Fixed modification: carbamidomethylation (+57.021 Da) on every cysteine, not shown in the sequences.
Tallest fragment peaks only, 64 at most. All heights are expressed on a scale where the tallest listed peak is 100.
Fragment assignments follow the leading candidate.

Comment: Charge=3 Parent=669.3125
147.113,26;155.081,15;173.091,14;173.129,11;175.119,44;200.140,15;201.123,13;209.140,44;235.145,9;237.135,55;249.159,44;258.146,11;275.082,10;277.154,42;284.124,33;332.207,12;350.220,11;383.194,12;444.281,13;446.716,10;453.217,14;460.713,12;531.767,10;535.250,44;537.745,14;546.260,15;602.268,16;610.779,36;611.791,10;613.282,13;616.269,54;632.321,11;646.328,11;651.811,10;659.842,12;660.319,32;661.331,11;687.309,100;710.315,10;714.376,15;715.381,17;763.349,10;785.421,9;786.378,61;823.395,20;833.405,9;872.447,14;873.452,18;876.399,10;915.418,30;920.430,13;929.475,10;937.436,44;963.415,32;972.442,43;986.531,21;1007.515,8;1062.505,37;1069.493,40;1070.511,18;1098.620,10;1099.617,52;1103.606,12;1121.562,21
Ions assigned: y1 = 175.119; y4 = 616.269; y5 = 687.309; y6 = 786.378; y7 = 915.418; y8 = 972.442; y9 = 1069.493; y9++ = 535.250; b6 = 710.315; b7 = 823.395; b8 = 937.436; b10++ = 546.260; b11++ = 610.779; b12++ = 660.319; b8-NH3++ = 460.713; b10-NH3++ = 537.745; b11-NH3++ = 602.268; a2 = 173.091; int(PG) = 155.081; int(KE) = 258.146; int(PGE) = 284.124; int(PGEV) = 383.194
First choice: AEDHKELNPGEVAYYDR
Match confidence: very high
Mods: none; Calculated mass: 2004.9177 Da; Mass error: -1.0 ppm; Matched intensity: 48%; Cleavages seen: 9 of 16; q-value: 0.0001; Residues whose order the peaks leave open: A1-E6, Y14-D16
Likely co-fragmented peptide: HVIISAPAGNDLK/2 at m/z 667.88, with y1 = 147.113; b2 = 237.135; b3 = 350.220; y7 = 714.376; y9 = 872.447; y11 = 1098.620

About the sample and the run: Digested with trypsin.